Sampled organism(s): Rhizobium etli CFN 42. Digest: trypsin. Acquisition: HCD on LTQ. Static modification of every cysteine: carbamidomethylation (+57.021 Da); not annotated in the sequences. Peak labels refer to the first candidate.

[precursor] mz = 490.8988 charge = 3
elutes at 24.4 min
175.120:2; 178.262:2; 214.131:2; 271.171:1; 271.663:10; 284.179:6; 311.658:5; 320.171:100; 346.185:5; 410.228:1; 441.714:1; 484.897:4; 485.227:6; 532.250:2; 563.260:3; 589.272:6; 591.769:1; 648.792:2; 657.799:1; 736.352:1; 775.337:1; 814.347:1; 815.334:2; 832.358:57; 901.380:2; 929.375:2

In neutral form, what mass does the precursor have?
Applying (m/z − 1.00728) × 3 yields 1469.675 Da.

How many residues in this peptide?
Number of residues: 14.

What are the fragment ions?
{"y1": 175.120, "b3²⁺": 214.131, "b5-NH3²⁺": 311.658, "b5²⁺": 320.171, "y3": 346.185, "b3-NH3": 410.228, "b8²⁺": 441.714, "parent-H2O³⁺": 484.897, "parent-NH3³⁺": 485.227, "y5": 532.250, "b11²⁺": 563.260, "y6": 589.272, "b12²⁺": 591.769, "b13²⁺": 648.792, "b7-NH3": 736.352, "y8": 775.337, "y9-H2O": 814.347, "y9-NH3": 815.334, "y9": 832.358, "y10-H2O": 929.375}

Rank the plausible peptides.
1. NRRPN[+0.9840]GGEGGEGNR - 98%

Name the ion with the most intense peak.
Identity of m/z 320.171: b5²⁺ - the first 5 residues (NRRPN), charge 2+.

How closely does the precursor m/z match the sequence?
The calculated m/z equals 490.8979; accordingly, the error equals +1.8 ppm.

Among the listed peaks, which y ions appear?
y1, y3, y5, y6, y8 and y9.